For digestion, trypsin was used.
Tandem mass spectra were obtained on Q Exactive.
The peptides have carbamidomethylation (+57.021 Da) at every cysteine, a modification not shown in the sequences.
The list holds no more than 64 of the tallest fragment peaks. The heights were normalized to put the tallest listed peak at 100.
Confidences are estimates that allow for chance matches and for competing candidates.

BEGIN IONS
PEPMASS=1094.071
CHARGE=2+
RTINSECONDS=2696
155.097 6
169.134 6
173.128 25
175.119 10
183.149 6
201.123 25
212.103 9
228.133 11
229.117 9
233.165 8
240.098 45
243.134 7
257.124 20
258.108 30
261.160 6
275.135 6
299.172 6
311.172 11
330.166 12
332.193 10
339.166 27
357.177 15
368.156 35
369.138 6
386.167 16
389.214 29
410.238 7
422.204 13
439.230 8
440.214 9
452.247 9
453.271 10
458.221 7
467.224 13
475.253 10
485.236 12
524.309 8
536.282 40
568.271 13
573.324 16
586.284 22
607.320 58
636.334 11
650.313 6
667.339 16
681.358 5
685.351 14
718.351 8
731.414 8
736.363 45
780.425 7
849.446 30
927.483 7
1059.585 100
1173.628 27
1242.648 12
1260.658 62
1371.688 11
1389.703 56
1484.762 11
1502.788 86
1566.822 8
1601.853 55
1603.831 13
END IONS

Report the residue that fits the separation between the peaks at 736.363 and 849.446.
The two peaks differ by 113.083; this matches leucine or isoleucine (L/I), residue mass 113.084.

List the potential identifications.
* TVEQQVLESNPLLEAFGNAK (99%)

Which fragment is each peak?
| m/z | ion |
|---|---|
| 332.193 | y(3) |
| 389.214 | y(4) |
| 536.282 | y(5) |
| 607.320 | y(6) |
| 736.363 | y(7) |
| 849.446 | y(8) |
| 1059.585 | y(10) |
| 1173.628 | y(11) |
| 1260.658 | y(12) |
| 1389.703 | y(13) |
| 1502.788 | y(14) |
| 1601.853 | y(15) |
| 201.123 | b(2) |
| 330.166 | b(3) |
| 458.221 | b(4) |
| 586.284 | b(5) |
| 685.351 | b(6) |
| 927.483 | b(8) |
| 718.351 | y(7)-18 |
| 1242.648 | y(12)-18 |
| 1371.688 | y(13)-18 |
| 1484.762 | y(14)-18 |
| 440.214 | b(4)-18 |
| 568.271 | b(5)-18 |
| 667.339 | b(6)-18 |
| 780.425 | b(7)-18 |
| 173.128 | a(2) |
| 212.103 | internal-NP |
| 228.133 | internal-QV |
| 229.117 | internal-VE |
| 240.098 | internal-EQ-18 |
| 243.134 | internal-LE |
| 257.124 | internal-QQ |
| 258.108 | internal-EQ |
| 339.166 | internal-VEQ-18 |
| 357.177 | internal-VEQ |
| 368.156 | internal-EQQ-18 |
| 386.167 | internal-EQQ |
| 453.271 | internal-PLLE |
| 485.236 | internal-VEQQ |
| 524.309 | internal-PLLEA |

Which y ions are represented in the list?
y3, y4, y5, y6, y7, y8, y10, y11, y12, y13, y14 and y15.